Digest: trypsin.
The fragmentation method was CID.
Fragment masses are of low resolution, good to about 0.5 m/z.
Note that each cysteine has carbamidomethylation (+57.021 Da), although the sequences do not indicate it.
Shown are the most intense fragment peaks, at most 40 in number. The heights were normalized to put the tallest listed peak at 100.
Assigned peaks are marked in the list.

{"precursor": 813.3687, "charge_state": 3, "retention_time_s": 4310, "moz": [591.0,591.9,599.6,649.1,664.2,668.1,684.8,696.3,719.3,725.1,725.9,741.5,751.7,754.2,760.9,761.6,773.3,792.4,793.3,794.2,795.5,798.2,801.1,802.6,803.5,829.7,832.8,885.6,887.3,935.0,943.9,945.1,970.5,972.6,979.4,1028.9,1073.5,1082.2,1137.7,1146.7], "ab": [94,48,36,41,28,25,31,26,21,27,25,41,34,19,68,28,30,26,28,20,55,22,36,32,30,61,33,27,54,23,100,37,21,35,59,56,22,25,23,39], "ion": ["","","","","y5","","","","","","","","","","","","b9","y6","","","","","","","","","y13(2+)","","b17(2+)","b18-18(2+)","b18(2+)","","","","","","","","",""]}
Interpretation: AGAEGSSNVFSM(+15.99)FDQTQIQEFK isolated at M+1 [low]
Precursor neutral mass: 2437.084 Da (M+1 peak)